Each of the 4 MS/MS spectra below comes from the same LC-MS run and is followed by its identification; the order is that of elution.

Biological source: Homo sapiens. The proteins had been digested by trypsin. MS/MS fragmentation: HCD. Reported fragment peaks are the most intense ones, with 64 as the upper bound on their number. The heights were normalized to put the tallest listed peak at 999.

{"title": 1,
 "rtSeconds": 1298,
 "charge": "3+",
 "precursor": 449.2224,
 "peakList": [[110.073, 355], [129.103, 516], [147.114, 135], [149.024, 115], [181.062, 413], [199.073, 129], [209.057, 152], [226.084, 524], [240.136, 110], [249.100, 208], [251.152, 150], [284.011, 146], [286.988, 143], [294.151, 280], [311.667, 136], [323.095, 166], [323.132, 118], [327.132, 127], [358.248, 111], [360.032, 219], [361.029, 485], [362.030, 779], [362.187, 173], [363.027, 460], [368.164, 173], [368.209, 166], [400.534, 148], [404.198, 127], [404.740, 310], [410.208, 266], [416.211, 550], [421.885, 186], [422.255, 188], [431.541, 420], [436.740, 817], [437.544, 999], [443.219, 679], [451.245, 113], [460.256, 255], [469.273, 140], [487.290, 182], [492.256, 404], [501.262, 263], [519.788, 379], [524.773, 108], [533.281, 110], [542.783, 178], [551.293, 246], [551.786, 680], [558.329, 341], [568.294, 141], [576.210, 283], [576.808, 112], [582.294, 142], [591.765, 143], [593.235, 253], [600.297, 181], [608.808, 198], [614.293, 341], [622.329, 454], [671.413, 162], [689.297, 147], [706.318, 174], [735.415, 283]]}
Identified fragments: 147.114 y1 +K | 294.151 y2 +M[Oxidation] | 551.293 y4 +EK | 622.329 y5 +A | 311.667 y5^2 | 735.415 y6 +L | 368.209 y6^2 | 436.740 y7^2 +H | 501.262 y8^2 +E | 551.786 y9^2 +T | 608.808 y10^2 +N | 129.103 y1-H2O | 358.248 y3-CH4SO | 487.290 y4-CH4SO | 533.281 y4-H2O | 558.329 y5-CH4SO | 671.413 y6-CH4SO | 404.740 y7-CH4SO^2 | 492.256 y8-H2O^2 | 519.788 y9-CH4SO^2 | 542.783 y9-H2O^2 | 576.808 y10-CH4SO^2 | 600.297 y10-NH3^2 | 226.084 b2-H2O | 327.132 b3-H2O | 593.235 b5-H2O | 706.318 b6-H2O | 591.765 b10-NH3^2 | 443.219 p-H2O^3 | 110.073 immonium H
Best hit: ENTEHLAEKM[Oxidation]K [firm, 99%]
Calculated mass: 1344.6344 Da | Share of listed intensity explained: 51% | Stretches of unproven order: E8-K9

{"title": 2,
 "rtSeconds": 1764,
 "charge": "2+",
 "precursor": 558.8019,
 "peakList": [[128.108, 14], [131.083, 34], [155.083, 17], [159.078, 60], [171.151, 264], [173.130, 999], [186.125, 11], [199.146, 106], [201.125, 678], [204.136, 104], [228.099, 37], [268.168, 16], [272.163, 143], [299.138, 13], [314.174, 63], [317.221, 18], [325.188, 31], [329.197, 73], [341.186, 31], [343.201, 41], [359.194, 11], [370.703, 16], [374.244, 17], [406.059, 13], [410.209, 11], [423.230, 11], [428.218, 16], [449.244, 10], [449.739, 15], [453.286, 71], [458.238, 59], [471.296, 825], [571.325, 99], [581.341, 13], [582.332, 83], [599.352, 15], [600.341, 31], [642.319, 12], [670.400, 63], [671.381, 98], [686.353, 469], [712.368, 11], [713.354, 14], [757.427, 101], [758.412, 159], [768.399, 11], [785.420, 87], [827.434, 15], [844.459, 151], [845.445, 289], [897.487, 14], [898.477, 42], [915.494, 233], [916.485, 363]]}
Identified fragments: 204.136 y2 +GK | 317.221 y3 +L | 374.244 y4 +G | 471.296 y5 +P | 600.341 y6 +Q[Deamidated] | 671.381 y7 +A | 758.412 y8 +S | 845.445 y9 +S | 423.230 y9^2 | 916.485 y10 +A | 201.125 b2 +SL | 272.163 b3 +A | 359.194 b4 +S | 186.125 y2-H2O | 370.703 y8-H2O^2 | 827.434 y9-H2O | 898.477 y10-H2O | 449.739 y10-H2O^2 | 341.186 b4-H2O | 428.218 b5-H2O | 173.130 a2 | 131.083 int AS-CO | 155.083 int PG | 159.078 int AS | 268.168 int PGL | 325.188 int PGLG
Best hit: SLASSAQ[Deamidated]PGLGK [firm, 99%]
Calculated mass: 1115.5823 Da | Share of listed intensity explained: 65% | Stretches of unproven order: S1-L2, G11-K12

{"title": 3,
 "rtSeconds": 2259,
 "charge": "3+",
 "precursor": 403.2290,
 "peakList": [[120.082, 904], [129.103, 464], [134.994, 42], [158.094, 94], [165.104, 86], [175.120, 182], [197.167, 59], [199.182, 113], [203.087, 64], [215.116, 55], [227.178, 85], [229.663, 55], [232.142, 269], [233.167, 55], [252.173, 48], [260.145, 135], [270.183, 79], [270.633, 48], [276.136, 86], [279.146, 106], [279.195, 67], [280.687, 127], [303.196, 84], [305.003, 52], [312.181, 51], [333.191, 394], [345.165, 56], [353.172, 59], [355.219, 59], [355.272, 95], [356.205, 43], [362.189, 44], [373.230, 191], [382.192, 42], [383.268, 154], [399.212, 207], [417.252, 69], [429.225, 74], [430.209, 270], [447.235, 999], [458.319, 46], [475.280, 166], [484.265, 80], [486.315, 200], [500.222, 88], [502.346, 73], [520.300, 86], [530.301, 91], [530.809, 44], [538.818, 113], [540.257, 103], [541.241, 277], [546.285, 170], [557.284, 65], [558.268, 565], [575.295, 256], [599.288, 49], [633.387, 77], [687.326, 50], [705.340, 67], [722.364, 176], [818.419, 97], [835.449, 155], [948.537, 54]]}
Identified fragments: 175.120 y1 +R | 232.142 y2 +G | 333.191 y3 +T | 447.235 y4 +N | 575.295 y5 +Q | 722.364 y6 +F | 835.449 y7 +L | 948.537 y8 +I | 538.818 y9^2 +K | 260.145 b2 +MK | 373.230 b3 +I | 486.315 b4 +L | 633.387 b5 +F | 158.094 y1-NH3 | 215.116 y2-NH3 | 429.225 y4-H2O | 430.209 y4-NH3 | 557.284 y5-H2O | 558.268 y5-NH3 | 279.146 y5-H2O^2 | 705.340 y6-NH3 | 353.172 y6-NH3^2 | 818.419 y7-NH3 | 530.301 y9-NH3^2 | 355.219 b3-H2O | 356.205 b3-NH3 | 458.319 a4 | 199.182 int IL-CO | 227.178 int IL | 276.136 int FQ | 355.272 int KIL | 502.346 int KILF | 120.082 immonium F
Best hit: MKILFQNTGR [firm, 99%]
Calculated mass: 1206.6543 Da | Share of listed intensity explained: 67% | Stretches of unproven order: none

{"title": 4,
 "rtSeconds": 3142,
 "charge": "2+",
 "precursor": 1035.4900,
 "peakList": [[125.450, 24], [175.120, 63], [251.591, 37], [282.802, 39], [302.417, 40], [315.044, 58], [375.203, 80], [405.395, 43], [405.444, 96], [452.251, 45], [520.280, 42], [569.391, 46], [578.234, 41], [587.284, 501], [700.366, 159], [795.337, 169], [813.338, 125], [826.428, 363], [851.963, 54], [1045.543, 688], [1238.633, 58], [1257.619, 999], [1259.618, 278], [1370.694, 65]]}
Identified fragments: 175.120 y1 +R | 375.203 y3 +AE | 587.284 y5 +PD | 700.366 y6 +L | 1045.543 y9 +PTF | 1257.619 y11 +PD | 1370.694 y12 +L | 826.428 y15^2 +PPS
Best hit: [Carbamyl]-ASC[Carbamidomethyl]GPPSLPDPTFLPDAER [good, 90%]
Calculated mass: 2068.9524 Da | Share of listed intensity explained: 71% | Stretches of unproven order: A1-G4, P5-S7, P9-D10, P11-F13, P15-D16, A17-E18